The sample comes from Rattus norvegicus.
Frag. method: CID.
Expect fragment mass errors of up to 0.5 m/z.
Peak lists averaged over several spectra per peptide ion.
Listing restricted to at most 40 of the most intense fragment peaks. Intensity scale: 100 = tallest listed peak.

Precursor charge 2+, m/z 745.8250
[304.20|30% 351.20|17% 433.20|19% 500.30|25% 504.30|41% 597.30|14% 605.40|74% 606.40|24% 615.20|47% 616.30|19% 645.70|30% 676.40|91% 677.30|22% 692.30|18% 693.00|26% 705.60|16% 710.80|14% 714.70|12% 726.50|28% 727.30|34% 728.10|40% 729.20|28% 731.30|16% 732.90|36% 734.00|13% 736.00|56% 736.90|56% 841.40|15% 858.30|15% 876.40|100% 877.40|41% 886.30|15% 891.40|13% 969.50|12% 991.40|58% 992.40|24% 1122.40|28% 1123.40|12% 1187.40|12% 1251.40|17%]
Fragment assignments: 304.20 = y2 +ER, 433.20 = y3 +E, 504.30 = y4 +A, 605.40 = y5 +T, 676.40 = y6 +A, 876.40 = y8 +EA, 991.40 = y9 +D, 1122.40 = y10 +M, 1251.40 = y11 +E, 500.30 = b4, 615.20 = b5 +D, 886.30 = b8 +EAA, 1187.40 = b11 +TAE, 351.20 = b3-18, 597.30 = b5-18, 727.30 = b6-17, 969.50 = b9-18, 858.30 = a8 or y8-18, 736.90 = precursor-18^2+, 606.40 = y5 M+1, 616.30 = b5 M+1, 677.30 = y6 M+1, 877.40 = y8 M+1, 992.40 = y9 M+1, 1123.40 = y10 M+1
Peptide candidates:
1. Q(pyro)KEMDEAATAEER | 99%
Molecular formula: C59H95N17O26S; Share of listed intensity explained: 70%